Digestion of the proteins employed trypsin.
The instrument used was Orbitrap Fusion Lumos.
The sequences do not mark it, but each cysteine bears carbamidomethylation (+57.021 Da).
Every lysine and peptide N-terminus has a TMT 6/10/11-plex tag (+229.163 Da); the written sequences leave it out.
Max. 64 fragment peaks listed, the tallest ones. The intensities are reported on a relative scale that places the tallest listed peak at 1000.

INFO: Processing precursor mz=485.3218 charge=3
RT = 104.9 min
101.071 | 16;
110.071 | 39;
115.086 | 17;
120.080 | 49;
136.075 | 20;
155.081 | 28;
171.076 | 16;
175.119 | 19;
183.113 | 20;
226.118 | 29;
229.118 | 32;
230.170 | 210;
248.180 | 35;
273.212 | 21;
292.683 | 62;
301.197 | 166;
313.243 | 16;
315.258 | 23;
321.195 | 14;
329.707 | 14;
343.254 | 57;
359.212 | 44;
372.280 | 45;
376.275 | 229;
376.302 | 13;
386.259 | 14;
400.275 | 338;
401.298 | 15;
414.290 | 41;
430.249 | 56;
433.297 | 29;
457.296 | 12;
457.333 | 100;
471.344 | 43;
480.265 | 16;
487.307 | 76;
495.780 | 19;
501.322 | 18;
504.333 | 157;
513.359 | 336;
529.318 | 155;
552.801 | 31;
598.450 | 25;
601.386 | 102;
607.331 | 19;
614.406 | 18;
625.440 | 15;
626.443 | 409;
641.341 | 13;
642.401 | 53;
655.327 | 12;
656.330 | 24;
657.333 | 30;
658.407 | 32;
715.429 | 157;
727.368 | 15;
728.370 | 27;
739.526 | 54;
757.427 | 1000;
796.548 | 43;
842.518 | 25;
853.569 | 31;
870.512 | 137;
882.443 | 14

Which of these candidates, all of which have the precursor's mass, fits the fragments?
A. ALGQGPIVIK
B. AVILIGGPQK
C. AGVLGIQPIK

(B)

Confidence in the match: 99%
Fragment ions: 376.275 y1 +K; 504.333 y2 +Q; 601.386 y3 +P; 301.197 y3^2+; 658.407 y4 +G; 329.707 y4^2+; 715.429 y5 +G; 400.275 b2 +AV; 513.359 b3 +I; 626.443 b4 +L; 739.526 b5 +I; 796.548 b6 +G; 853.569 b7 +G; 487.307 y2-17; 292.683 y3-17^2+; 321.195 y4-17^2+; 273.212 a1; 372.280 a2; 598.450 a4; 155.081 internal GP; 226.118 internal PQ; 101.071 imm. Q; 230.170 intact tag